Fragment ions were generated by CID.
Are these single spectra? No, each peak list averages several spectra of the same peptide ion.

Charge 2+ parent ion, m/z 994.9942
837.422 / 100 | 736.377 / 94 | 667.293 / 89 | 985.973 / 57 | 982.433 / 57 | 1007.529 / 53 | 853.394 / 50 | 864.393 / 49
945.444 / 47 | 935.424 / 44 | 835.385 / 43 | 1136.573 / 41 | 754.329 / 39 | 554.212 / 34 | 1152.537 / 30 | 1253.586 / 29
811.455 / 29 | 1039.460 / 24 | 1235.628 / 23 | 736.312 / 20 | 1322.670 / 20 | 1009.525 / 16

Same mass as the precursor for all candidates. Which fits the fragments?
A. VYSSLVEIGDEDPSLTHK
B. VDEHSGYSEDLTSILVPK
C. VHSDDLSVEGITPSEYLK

It is C, VHSDDLSVEGITPSEYLK. Ion matches (b and y): 1 for A, 2 for B and 15 for C.

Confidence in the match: confident, 99%
Identified fragments:
mz,ion
554.212,b5
667.293,b6
736.312,b7-H2O
736.377,y6
754.329,b7
835.385,b8-H2O
837.422,y7
853.394,b8
945.444,y17(2+)
982.433,b9
985.973,parent-H2O(2+)
1007.529,y9
1039.460,b10
1136.573,y10
1152.537,b11
1235.628,y11
1253.586,b12
1322.670,y12